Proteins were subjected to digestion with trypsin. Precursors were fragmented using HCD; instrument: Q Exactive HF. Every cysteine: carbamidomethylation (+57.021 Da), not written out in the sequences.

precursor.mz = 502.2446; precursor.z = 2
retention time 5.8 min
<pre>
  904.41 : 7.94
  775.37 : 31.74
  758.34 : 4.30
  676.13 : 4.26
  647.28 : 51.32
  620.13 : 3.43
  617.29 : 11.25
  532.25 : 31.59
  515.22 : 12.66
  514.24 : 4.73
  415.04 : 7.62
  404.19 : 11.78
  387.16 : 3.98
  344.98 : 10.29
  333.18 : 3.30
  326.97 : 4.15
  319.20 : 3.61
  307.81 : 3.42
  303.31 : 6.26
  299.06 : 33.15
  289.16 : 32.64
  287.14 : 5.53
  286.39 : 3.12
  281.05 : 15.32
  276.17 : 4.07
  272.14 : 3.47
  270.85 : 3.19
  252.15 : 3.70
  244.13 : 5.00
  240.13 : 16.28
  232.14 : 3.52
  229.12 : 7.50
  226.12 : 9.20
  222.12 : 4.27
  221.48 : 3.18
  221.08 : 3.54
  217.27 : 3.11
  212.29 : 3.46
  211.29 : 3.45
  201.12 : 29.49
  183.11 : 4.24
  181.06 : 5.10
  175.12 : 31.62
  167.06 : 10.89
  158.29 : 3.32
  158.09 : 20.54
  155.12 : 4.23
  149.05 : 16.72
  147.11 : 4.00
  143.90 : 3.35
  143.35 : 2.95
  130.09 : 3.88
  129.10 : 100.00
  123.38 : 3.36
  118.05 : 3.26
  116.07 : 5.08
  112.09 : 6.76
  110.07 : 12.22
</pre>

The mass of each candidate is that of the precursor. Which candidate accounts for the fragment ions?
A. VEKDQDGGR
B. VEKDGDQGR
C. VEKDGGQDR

VEKDQDGGR, choice A.

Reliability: 0.99
Fragment annotation:
112.09: Imm-R-NH3
158.09: y1-NH3
175.12: y1
201.12: a2
229.12: b2
232.14: y2
244.13: int. KD
272.14: y3-NH3
289.16: y3
387.16: y4-NH3
404.19: y4
514.24: y5-H2O
515.22: y5-NH3
532.25: y5
647.28: y6
758.34: y7-NH3
775.37: y7
904.41: y8